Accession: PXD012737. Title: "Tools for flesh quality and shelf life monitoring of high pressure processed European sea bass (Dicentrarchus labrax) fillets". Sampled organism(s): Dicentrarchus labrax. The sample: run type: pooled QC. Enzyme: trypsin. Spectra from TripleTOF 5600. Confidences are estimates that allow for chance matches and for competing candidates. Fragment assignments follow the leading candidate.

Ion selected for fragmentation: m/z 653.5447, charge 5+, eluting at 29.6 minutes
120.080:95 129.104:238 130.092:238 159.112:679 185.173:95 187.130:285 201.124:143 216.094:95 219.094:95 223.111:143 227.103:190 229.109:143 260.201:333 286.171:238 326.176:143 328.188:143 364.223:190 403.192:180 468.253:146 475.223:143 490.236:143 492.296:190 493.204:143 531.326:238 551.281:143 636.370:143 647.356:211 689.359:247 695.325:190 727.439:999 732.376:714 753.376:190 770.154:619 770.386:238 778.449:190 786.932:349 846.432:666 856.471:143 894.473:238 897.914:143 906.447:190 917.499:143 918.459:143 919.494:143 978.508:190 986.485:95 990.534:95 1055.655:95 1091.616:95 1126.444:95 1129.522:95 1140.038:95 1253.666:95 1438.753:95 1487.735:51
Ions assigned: 260.201 -> y2; 727.439 -> y7; 364.223 -> y7^2; 786.932 -> y14^2; 286.171 -> b3; 732.376 -> b14^2; 846.432 -> b16^2; 129.104 -> y1-H2O; 1140.038 -> b21-NH3^2; 159.112 -> a2
Sequence: SVVLMSHLGRPDGNPMPEKYSLQPVAAELK
Posterior probability: 60%
Precursor neutral mass: 3262.687 Da